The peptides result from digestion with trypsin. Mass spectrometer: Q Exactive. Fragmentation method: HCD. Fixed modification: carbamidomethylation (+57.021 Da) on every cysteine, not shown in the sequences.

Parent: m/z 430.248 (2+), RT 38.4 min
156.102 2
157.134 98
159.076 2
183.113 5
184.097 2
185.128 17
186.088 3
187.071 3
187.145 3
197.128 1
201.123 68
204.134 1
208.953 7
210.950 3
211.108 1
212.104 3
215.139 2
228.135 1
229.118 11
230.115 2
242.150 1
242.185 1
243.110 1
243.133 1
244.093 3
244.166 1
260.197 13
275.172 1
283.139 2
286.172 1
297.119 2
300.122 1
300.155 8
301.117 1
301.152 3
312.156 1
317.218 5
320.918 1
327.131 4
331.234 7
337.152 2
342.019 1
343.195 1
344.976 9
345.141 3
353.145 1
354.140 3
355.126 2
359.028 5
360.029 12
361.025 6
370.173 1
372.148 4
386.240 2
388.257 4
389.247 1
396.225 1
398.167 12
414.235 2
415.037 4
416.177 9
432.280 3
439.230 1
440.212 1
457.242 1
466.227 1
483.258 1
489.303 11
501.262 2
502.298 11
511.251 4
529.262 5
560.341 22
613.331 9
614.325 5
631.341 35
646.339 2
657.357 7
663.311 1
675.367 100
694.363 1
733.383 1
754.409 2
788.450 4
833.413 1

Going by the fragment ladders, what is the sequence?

Neutral mass 858.481 Da (precursor m/z 430.248, 2+).

y series, read from the C-terminus, beginning at water plus a proton (19.018):
y2 260.197: +241.179 = a gap consistent with K + L/I
y3 331.234: +71.037 = A
y4 432.280: +101.046 = T
y5 489.303: +57.023 = G
y6 560.341: +71.038 = A
y7 675.367: +115.026 = D
y8 788.450: +113.083 = L/I
What remains between the final y ion and the whole peptide (MH+)? 71.04 = A

From a start of one proton (1.007), the b ions read from the N-terminal end:
b2 185.128: +184.121 = a gap consistent with A + L/I
b3 300.155: +115.027 = D
b 529.262: +229.107 = a gap consistent with Q + T
Gap between the last b ion and the whole peptide (MH+, less water): 312.22 = a gap consistent with R + R

Reading, N- to C-terminus: ALDAGTA<241.179> (unresolved stretches are given as masses). I and L are not distinguished.

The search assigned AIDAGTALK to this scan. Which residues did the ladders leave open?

LK accounts for the 241.179 gap (calc. 241.179).
The whole peptide comes to 858.481 Da, against 858.481 measured.

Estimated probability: 99%
Labelled peaks: 675.37 y7; 157.13 a2; 560.34 y6; 185.13 b2; 260.20 y2; 489.30 y5; 300.16 b3; 331.23 y3; 657.36 y7-H2O; 529.26 b6; 511.25 b6-H2O; 788.45 y8; 244.09 int(DAG); 212.10 int(AGT-H2O); 301.15 int(AGTA); 187.07 int(DA); 345.14 int(DAGT); 432.28 y4; 230.12 int(AGT); 159.08 int(GT); 242.19 y2-H2O; 343.20 int(GTAL)
Likely interfering peptide: DLENAGIK (2+, m/z 430.23): 229.12 b2; 317.22 y3; 388.26 y4; 502.30 y5; 631.34 y6